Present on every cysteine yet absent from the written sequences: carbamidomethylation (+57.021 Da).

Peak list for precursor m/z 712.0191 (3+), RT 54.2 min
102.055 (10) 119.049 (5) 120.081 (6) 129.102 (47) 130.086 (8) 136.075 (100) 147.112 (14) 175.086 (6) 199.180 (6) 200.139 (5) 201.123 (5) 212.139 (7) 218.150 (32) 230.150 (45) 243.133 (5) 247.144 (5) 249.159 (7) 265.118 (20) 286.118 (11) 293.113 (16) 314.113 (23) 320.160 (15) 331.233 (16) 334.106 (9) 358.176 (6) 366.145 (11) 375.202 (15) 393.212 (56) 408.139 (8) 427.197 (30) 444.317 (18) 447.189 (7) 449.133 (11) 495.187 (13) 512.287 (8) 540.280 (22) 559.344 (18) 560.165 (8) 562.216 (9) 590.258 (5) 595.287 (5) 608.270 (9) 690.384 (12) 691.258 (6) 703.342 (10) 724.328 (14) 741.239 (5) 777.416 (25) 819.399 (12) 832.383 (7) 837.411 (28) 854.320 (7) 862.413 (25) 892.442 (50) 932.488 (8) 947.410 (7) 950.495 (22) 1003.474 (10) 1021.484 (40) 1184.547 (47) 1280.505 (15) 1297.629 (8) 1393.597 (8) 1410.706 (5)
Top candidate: TKYW[Oxidation]ELIYEDSMDLIAK
Certainty: very likely
Molecular formula: C98H148N20O31S
Intensity explained: 78%
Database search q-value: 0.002
Measured neutral mass: 2133.035 Da
Residues the ladder does not order: T1-K2
Annotated peaks:
E immonium	102.055
y1-18	129.102
y1-17	130.086
Y immonium	136.075
y1	147.112
y2-18	200.139
y2-17	201.123
b2-18	212.139
y2	218.150
b2	230.150
internal EL	243.133
internal YE-28	265.118
internal YE	293.113
y3	331.233
internal DSM	334.106
internal YW[Oxidation]	366.145
b3-18	375.202
b3	393.212
internal YED	408.139
y4	444.317
internal SMDL	447.189
internal DSMD	449.133
internal YW[Oxidation]E	495.187
y5	559.344
b4	595.287
internal YW[Oxidation]EL	608.270
y6	690.384
b5	724.328
y7	777.416
b6-18	819.399
b6	837.411
y14-18^2	862.413
y8	892.442
b7-18	932.488
b7	950.495
y9-18	1003.474
y9	1021.484
y10	1184.547
y11	1297.629
y12	1410.706

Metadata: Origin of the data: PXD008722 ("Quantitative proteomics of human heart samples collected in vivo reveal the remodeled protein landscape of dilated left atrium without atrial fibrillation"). Sample source (organism): Homo sapiens. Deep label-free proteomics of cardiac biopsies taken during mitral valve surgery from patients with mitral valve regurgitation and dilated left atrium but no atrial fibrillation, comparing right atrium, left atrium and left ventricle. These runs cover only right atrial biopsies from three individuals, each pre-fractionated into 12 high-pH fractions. Proteins were digested with trypsin. Mass spectrometer: Q Exactive. Fragmentation method: HCD.